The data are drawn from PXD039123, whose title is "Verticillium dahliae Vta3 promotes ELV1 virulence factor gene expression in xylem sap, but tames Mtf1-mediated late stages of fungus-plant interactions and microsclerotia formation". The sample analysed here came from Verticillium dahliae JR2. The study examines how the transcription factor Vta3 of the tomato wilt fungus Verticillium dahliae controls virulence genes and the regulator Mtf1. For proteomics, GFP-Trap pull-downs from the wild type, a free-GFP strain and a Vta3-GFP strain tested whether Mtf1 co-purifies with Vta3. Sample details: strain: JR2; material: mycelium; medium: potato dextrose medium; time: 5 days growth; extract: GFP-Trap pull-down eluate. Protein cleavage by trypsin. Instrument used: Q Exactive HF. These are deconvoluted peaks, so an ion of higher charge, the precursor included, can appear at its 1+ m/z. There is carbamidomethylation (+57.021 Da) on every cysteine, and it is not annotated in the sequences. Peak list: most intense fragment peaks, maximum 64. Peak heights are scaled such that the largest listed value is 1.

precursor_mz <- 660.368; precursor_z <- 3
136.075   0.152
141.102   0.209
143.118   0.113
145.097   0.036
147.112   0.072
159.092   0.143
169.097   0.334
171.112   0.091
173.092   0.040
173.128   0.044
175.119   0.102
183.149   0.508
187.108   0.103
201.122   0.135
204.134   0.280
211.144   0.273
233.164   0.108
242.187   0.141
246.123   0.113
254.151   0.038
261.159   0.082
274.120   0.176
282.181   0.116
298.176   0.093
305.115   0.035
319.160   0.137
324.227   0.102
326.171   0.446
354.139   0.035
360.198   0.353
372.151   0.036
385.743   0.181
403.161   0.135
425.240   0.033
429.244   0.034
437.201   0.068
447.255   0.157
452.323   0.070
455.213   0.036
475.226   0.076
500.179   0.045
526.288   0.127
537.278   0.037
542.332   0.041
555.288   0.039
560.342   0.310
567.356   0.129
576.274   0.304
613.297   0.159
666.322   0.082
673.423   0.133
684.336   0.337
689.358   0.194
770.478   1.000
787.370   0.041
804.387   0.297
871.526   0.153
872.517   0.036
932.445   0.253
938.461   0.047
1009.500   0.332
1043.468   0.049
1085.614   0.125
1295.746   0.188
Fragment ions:
- y1 +K, 147.112
- y2 +G, 204.134
- y3 +D, 319.160
- y4 +K, 447.255
- y5 +L, 560.342
- y6 +I, 673.423
- y7 +P, 770.478
- y7^2, 385.743
- y8 +T, 871.526
- y10 +DV, 1085.614
- y12 +PI, 1295.746
- b2 +AP, 169.097
- b3 +I, 282.181
- b5 +SW, 555.288
- b6 +E, 684.336
- b9 +PID, 1009.500
- y2-17, 187.108
- y4-18, 429.244
- y5-18, 542.332
- b5-18, 537.278
- b6-18, 666.322
- a2, 141.102
- int IS-28, 173.128
- int PI-28, 183.149
- int IS, 201.122
- int PI, 211.144
- int LK, 242.187
- int SW-28, 246.123
- int SW, 274.120
- int PIS, 298.176
- int PIL, 324.227
- int PID, 326.171
- int SWE, 403.161
- int PIDV, 425.240
- int PILK, 452.323
- int EPID, 455.213
- int PIDVT, 526.288
- int PISWE, 613.297
- Imm-W, 159.092
Call: APISWEPIDVTPILKDGK, probability 99%
PTMs: none
Bond coverage: 14 of 17
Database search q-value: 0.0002